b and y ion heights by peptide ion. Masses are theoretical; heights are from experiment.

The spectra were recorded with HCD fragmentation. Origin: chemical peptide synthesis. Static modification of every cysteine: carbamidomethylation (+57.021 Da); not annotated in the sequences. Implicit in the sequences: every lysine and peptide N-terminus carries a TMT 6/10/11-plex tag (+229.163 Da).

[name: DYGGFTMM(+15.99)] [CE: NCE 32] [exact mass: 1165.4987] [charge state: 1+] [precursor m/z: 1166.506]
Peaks
1. (297.094 4) <y2+>
2. (345.197 76) <b1+>
3. (398.141 3) <y3+>
4. (508.260 48) <b2+>
5. (565.282 44) <b3+>
6. (622.303 76) <b4+>
7. (769.372 100) <b5+>
8. (870.419 94) <b6+>

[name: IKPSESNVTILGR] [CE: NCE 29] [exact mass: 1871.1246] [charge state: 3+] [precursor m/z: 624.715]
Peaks
1. (175.119 18) <y1+>
2. (343.254 18) <b1+>
3. (350.760 65) <b2++>
4. (507.323 47) <b5++>
5. (550.839 12) <b6++>
6. (559.356 29) <y5+>
7. (607.861 41) <b7++>
8. (657.395 41) <b8++>
9. (658.425 6) <y6+>
10. (707.919 53) <b9++>
11. (764.461 35) <b10++>
12. (765.446 41) <y12++>
13. (821.003 18) <b11++>
14. (849.514 29) <b12++>
15. (859.500 100) <y8+>
16. (1172.627 35) <y11+>

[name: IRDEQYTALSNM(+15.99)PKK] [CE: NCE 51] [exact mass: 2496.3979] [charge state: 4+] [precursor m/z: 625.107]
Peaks
1. (250.181 14) <b2++>
2. (307.695 60) <b3++>
3. (343.254 27) <b1+>
4. (372.216 38) <b4++>
5. (376.276 100) <y1+>
6. (415.797 26) <y3++>
7. (436.245 39) <b5++>
8. (499.355 7) <b2+>
9. (517.777 22) <b6++>
10. (568.301 38) <b7++>
11. (603.819 23) <b8++>
12. (614.382 16) <b3+>
13. (660.361 3) <b9++>
14. (743.425 21) <b4+>
15. (830.586 6) <y3+>
16. (871.484 12) <b5+>
17. (1034.547 4) <b6+>
18. (1135.594 7) <b7+>
19. (1206.632 2) <b8+>